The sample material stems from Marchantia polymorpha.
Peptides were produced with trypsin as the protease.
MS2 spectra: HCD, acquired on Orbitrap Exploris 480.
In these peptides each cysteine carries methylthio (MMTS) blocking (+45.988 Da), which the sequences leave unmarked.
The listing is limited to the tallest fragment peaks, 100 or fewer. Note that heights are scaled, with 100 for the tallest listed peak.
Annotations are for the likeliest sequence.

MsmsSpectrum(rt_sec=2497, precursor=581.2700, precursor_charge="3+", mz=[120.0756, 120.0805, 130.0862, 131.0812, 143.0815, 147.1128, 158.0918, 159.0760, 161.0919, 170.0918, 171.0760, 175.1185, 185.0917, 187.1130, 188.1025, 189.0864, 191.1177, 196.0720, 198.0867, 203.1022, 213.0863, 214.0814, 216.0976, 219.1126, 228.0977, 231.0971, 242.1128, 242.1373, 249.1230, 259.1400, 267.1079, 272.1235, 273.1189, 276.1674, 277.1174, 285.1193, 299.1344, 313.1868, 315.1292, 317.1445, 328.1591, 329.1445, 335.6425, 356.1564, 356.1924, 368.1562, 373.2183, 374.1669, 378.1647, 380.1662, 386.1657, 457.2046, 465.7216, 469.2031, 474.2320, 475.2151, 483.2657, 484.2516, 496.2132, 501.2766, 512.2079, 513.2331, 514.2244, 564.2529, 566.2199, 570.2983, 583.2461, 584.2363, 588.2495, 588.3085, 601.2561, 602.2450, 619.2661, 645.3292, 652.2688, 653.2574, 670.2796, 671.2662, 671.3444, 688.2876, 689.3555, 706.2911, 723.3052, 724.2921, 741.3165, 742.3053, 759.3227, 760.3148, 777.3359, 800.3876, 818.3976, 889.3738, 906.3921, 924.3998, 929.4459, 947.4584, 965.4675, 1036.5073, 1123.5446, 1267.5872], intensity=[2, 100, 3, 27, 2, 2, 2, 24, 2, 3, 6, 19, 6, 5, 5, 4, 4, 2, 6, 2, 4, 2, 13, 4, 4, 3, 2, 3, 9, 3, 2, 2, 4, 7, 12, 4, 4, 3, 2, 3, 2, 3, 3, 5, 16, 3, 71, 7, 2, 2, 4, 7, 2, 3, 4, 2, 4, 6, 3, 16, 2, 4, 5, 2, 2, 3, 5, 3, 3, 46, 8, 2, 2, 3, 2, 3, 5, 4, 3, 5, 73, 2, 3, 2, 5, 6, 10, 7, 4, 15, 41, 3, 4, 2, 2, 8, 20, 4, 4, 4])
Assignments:
- y1 +R, 175.1185
- y2 +T, 276.1674
- y3 +P, 373.2183
- y3^2+, 187.1130
- y4 +Q, 501.2766
- y5 +S, 588.3085
- y6 +T, 689.3555
- y7 +E, 818.3976
- y8 +F, 965.4675
- y9 +A, 1036.5073
- y10 +S, 1123.5446
- y12 +GS, 1267.5872
- b2 +SA, 159.0760
- b3 +N, 273.1189
- b4 +T, 374.1669
- b5 +T, 475.2151
- b7 +GS, 619.2661
- b9 +SA, 777.3359
- b10 +F, 924.3998
- y1-NH3, 158.0918
- y2-NH3, 259.1400
- y3-NH3, 356.1924
- y4-H2O, 483.2657
- y4-NH3, 484.2516
- y4-H2O^2+, 242.1373
- y5-H2O, 570.2983
- y6-H2O, 671.3444
- y7-H2O, 800.3876
- y8-H2O, 947.4584
- y8-H2O^2+, 474.2320
- b4-H2O, 356.1564
- b5-H2O, 457.2046
- b6-H2O, 514.2244
- b7-H2O, 601.2561
- b7-NH3, 602.2450
- b8-H2O, 688.2876
- b9-H2O, 759.3227
- b9-NH3, 760.3148
- b10-H2O, 906.3921
- a2, 131.0812
- int. TS-CO, 161.0919
- int. TS-H2O, 171.0760
- int. TT-H2O, 185.0917
- int. NT-CO, 188.1025
- int. TS, 189.0864
- int. AF-CO, 191.1177
- int. NT-H2O, 198.0867
- int. TT, 203.1022
- int. ET-H2O, 213.0863
- int. NT, 216.0976
- int. AF, 219.1126
- int. ET, 231.0971
- int. FE-CO, 249.1230
- int. FE, 277.1174
- int. NTT-H2O, 299.1344
- int. NTT, 317.1445
- int. FET, 378.1647
- Imm-F, 120.0805
Leading candidate: SANTTGSSAFETSQPTR
Assignment confidence: 99%
Other candidates: none close
Modifications: none
Chemical formula: C70H112N22O30
Calculated mass: 1740.7915 Da
Explained intensity: 85%
Source protein: Arf-GAP domain-containing protein (AXG93_411s1150, A0A176VFM5)
Order not fixed by the main ion series: S1-A2, G6-S7